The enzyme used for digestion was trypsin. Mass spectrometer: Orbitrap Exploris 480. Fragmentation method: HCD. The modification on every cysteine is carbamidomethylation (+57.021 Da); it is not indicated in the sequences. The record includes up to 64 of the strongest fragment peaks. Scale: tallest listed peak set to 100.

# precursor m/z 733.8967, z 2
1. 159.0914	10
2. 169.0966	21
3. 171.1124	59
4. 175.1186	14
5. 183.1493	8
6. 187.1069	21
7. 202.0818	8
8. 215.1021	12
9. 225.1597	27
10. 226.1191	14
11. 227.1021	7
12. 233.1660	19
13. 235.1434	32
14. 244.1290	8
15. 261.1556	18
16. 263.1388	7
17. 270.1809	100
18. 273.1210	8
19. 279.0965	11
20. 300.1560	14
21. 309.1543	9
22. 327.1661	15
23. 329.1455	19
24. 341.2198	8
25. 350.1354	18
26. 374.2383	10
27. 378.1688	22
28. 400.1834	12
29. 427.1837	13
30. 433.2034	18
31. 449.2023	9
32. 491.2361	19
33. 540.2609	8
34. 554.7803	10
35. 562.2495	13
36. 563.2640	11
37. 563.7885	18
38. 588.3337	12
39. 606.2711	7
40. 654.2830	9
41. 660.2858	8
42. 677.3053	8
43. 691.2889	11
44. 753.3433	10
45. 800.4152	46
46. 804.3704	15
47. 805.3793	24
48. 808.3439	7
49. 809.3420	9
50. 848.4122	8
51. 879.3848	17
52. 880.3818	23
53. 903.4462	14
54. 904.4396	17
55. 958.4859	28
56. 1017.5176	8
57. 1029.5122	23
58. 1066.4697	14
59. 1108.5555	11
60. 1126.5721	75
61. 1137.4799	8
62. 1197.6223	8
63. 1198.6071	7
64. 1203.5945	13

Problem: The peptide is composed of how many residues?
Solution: The peptide is 15 residues long.

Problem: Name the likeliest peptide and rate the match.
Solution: GLVAPAGTPDDVINK (high)

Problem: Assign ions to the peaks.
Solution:
b3 270.1809
y11 1126.5721
b2 171.1124
y7 800.4152
y9 958.4859
y10 1029.5122
y11 2+ 563.7885
y2 261.1556
internal-PAGT 327.1661
internal-PAG 226.1191
internal-PDDV 427.1837
y5 588.3337
y11-H2O 1108.5555
y3 374.2383
y11-H2O 2+ 554.7803
y12 1197.6223
b4 341.2198
y2-NH3 244.1290

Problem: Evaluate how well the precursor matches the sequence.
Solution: The m/z should be 733.8961 in theory, so the error is +0.8 ppm.

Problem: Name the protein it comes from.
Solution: Extra-cytoplasmic Solute Receptor protein (bug, Q1LR19), residues 255 to 269.

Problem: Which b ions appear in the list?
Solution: b2, b3 and b4.

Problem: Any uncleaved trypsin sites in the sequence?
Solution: No, none.